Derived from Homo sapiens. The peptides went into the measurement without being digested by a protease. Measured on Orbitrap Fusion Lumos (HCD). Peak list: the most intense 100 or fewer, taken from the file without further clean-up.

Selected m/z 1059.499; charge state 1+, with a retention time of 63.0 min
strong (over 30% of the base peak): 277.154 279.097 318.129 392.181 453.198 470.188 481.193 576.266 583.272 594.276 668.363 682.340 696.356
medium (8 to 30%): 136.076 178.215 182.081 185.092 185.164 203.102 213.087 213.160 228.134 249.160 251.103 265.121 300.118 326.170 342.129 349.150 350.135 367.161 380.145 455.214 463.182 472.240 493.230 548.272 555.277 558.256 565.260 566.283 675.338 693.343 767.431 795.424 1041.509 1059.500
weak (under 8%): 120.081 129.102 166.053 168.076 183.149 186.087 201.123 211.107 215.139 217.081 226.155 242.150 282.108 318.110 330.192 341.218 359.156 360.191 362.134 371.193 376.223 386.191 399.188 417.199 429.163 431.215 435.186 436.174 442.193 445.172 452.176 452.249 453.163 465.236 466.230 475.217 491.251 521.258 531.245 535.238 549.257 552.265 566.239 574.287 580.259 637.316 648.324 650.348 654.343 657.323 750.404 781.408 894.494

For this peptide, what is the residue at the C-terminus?
The residue is tyrosine (Y).

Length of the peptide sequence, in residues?
Its length is 9 residues.

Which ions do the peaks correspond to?
- 182.081: y1
- 367.161: y3
- 466.230: y4
- 203.102: b2
- 318.129: b3
- 481.193: b4
- 594.276: b5
- 693.343: b6
- 349.150: y3-H2O
- 463.182: b4-H2O
- 576.266: b5-H2O
- 675.338: b6-H2O
- 453.198: a4
- 566.283: a5
- 1059.500: precursor
- 341.218: LVQ internal
- 362.134: TDY-H2O internal
- 376.223: YLV internal
- 380.145: TDY internal
- 392.181: DYL internal
- 491.251: DYLV internal
- 493.230: TDYL internal
- 136.076: imm. Y

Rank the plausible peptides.
1) TTDYLVQGY (99%)
Probably co-isolated: IPDEQIVVM(+15.99) [z=1] - y1 166.053, y2 265.121, b3 326.170, b4 455.214, b5 583.272, b6 696.356, b7 795.424, b8 894.494